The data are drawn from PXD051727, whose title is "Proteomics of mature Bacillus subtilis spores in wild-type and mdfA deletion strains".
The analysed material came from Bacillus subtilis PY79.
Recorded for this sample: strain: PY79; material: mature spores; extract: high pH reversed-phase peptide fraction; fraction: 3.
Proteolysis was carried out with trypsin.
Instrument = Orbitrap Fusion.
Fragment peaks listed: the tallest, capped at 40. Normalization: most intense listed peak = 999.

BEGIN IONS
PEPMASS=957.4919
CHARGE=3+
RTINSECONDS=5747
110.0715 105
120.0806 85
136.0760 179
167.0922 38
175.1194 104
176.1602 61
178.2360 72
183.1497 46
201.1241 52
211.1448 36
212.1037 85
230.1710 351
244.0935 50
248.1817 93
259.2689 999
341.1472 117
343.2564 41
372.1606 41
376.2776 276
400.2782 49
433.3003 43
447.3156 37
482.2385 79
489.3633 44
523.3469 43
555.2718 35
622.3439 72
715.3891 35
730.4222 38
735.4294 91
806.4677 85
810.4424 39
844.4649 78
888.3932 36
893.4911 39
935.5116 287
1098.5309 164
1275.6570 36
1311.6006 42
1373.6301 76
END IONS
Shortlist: {"(tmt)-GATYIAEPNEVIATLPIGYADGYSR": "very likely, 90%"}
Molecular formula: C127[13C]4H201N30[15N]O41
Monoisotopic mass: 2869.4701 Da
Bond coverage: 9 of 24
Fragment assignments: 230.1710 -> intact tag, 935.5116 -> b7, 136.0760 -> Imm-Y, 1098.5309 -> y10, 341.1472 -> int(EPN), 175.1194 -> y1, 735.4294 -> b5, 806.4677 -> b6, 482.2385 -> y4, 622.3439 -> b4, 244.0935 -> int(ADG), 888.3932 -> y8, 1275.6570 -> b10